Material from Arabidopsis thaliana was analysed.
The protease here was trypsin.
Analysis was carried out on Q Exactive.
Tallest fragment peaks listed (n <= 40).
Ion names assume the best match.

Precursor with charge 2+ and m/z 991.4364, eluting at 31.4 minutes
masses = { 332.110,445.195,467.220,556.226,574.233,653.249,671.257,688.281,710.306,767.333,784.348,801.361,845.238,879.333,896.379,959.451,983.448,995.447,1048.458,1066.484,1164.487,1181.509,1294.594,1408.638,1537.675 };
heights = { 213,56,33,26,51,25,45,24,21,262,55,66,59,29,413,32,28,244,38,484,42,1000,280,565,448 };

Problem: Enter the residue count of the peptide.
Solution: Peptide length = 17 residues.

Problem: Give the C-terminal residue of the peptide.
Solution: It is arginine (R).

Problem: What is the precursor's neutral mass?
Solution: (m/z − 1.00728) × 2 = 1980.858 Da.

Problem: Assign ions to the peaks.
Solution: 332.110: b3 | 445.195: b4 | 467.220: y3 | 556.226: b5-18 | 574.233: b5 | 671.257: b6-17 | 688.281: b6 | 710.306: y5 | 767.333: y6 | 784.348: b7-17 | 801.361: b7 | 896.379: y7 | 995.447: y8 | 1048.458: y9-18 | 1066.484: y9 | 1164.487: y10-17 | 1181.509: y10 | 1294.594: y11 | 1408.638: y12 | 1537.675: y13

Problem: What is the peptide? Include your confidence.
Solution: SDELENLDAVEGNEYER
Certainty: high, 99%